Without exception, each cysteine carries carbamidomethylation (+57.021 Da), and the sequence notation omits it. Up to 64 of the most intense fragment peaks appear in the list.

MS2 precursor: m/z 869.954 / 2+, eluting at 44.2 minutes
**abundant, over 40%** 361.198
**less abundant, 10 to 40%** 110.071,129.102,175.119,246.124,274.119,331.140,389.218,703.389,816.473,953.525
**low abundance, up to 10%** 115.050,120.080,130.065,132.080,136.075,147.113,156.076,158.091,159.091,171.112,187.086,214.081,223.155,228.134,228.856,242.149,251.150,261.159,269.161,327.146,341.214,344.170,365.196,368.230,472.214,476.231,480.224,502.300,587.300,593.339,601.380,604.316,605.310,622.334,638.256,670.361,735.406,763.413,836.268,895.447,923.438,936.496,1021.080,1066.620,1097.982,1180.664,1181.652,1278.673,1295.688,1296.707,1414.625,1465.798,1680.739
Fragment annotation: y1 +R = 175.12 | y2 +W = 361.20 | y4 +KD = 604.32 | y5 +V = 703.39 | y6 +L = 816.47 | y7 +H = 953.53 | y8 +L = 1066.62 | y9 +N = 1180.66 | y10 +D = 1295.69 | y12 +GL = 1465.80 | b2 +SW = 274.12 | b3 +G = 331.14 | b8 = 923.44 | y1-NH3 = 158.09 | y2-NH3 = 344.17 | y4-NH3 = 587.30 | a2 = 246.12 | a8 = 895.45 | internal-GL = 171.11 | internal-LH-CO = 223.16 | internal-NL = 228.13 | internal-LH = 251.15 | internal-NLH = 365.20 | internal-DNLH = 480.22 | H immonium = 110.07 | W immonium = 159.09
Peptide: SWGLDNLHLVKDWR
Estimated probability: 0.99
Matched intensity: 64%; Bond coverage: 11 of 13; Residues the ladder does not order: S1-W2, K11-D12

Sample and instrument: Fragmentation | HCD. No biological sample was used; the peptides were synthesised.